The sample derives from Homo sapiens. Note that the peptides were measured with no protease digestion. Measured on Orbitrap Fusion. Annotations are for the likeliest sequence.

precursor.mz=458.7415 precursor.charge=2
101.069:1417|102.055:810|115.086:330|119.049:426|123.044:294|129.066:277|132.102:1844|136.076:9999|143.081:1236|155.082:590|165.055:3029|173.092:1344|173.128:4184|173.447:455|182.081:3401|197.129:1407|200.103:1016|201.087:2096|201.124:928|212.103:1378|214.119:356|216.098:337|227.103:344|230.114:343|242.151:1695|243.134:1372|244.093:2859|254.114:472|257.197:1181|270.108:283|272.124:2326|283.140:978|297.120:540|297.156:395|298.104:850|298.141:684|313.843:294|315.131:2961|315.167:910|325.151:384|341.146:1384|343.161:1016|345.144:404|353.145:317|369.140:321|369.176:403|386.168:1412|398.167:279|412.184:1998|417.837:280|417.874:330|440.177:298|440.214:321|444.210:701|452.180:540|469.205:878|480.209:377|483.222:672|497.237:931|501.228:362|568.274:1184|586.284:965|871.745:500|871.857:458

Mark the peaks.
132.102 y(1)+ +L; 201.124 b(2)+ +TV; 315.167 b(3)+ +N; 444.210 b(4)+ +E; 586.284 b(6)+ +AA; 242.151 y(2)-H2O+; 243.134 y(2)-NH3+; 297.156 b(3)-H2O+; 298.141 b(3)-NH3+; 497.237 b(5)-H2O+; 568.274 b(6)-H2O+; 173.128 a(2)+; 102.055 E immonium

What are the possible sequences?
TVNEAAAQL (99%)

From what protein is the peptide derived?
NGFI-A-binding protein 1 (NAB1, Q13506), residues 275 to 283.

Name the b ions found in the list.
b2, b3, b4 and b6.

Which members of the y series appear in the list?
y1.

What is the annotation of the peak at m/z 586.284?
m/z 586.284 = b(6)+; the first 6 residues (TVNEAA), charge 1+.